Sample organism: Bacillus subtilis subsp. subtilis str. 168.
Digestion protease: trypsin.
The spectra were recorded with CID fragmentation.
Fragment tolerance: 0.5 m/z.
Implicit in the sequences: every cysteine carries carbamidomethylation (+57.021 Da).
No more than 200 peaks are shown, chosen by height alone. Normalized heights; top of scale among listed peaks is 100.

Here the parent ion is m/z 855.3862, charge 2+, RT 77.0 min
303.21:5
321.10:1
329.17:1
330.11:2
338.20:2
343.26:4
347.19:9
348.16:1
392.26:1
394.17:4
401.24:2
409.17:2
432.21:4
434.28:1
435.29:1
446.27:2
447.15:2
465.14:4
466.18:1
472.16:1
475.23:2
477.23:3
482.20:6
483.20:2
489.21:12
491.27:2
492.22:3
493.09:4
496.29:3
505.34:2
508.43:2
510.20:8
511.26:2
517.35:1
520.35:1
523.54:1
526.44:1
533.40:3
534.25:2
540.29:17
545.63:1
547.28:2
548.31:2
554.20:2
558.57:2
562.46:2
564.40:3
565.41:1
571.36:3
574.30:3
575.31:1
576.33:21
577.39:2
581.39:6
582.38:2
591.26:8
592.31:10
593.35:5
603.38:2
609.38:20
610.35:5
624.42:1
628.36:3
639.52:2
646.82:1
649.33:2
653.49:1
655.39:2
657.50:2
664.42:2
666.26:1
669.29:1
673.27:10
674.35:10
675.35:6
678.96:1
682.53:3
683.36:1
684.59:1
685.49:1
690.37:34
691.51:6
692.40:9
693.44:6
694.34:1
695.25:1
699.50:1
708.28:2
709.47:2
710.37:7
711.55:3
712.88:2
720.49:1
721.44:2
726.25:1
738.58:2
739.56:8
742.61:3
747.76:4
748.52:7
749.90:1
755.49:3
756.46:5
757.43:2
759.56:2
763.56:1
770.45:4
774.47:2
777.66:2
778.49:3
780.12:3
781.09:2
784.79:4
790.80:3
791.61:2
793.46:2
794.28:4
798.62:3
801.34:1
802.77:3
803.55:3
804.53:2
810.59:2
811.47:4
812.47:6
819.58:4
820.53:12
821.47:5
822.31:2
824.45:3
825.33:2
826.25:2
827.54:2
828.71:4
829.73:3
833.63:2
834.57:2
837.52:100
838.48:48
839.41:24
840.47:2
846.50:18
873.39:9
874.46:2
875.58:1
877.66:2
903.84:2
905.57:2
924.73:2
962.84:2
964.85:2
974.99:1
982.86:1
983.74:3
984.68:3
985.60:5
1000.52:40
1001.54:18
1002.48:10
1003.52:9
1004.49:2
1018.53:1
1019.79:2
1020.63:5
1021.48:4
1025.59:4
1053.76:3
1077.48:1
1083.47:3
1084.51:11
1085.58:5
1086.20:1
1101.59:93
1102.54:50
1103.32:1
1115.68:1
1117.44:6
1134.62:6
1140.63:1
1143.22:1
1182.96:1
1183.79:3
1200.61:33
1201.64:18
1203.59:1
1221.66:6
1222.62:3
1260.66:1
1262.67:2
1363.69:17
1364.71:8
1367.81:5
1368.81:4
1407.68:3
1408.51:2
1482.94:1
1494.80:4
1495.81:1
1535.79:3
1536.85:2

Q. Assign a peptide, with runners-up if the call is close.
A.
1. TNMYVTYFNSGEQR, secure

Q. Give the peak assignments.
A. 837.52 y7, 1101.59 y9, 1102.54 y9 13C, 838.48 y7 13C, 1000.52 y8, 690.37 y6, 1200.61 y10, 576.33 y5, 609.38 b5, 1201.64 y10 13C, 1001.54 y8 13C, 846.50 prec-H2O(2+), 1363.69 y11, 489.21 y4, 1084.51 y9-NH3, 592.31 b5-NH3, 673.27 y6-NH3 or y11-H2O(2+), 873.39 b7, 692.40 b6-H2O, 347.19 b3, 1364.71 y11 13C, 510.20 b4, 591.26 b5-H2O, 710.37 b6, 1117.44 b9-NH3, 1221.66 b10, 691.51 y6 13C, 581.39 a5, 1134.62 b9, 482.20 a4, 303.21 y2, 1085.58 y9-NH3 13C, 610.35 b5 13C, 1020.63 b8, 593.35 b5-NH3 13C, 432.21 y3, 1021.48 b8 13C, 1494.80 y12, 1083.47 y9-H2O, 1222.62 b10 13C, 1407.68 b12, 711.55 b6 13C, 1535.79 b13, 492.22 b4-H2O, 511.26 b4 13C, 577.39 y5 13C, 1408.51 b12 13C, 874.46 b7 13C, 1536.85 b13 13C, 1495.81 y12 13C

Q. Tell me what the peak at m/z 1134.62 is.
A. m/z 1134.62 represents b9, namely the first 9 residues (TNMYVTYFN), charge 1+.

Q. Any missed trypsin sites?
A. Missed cleavages: none.

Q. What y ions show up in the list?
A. y2, y3, y4, y5, y6, y7, y8, y9, y10, y11 and y12.

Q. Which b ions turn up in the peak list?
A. b3, b4, b5, b6, b7, b8, b9, b10, b12 and b13.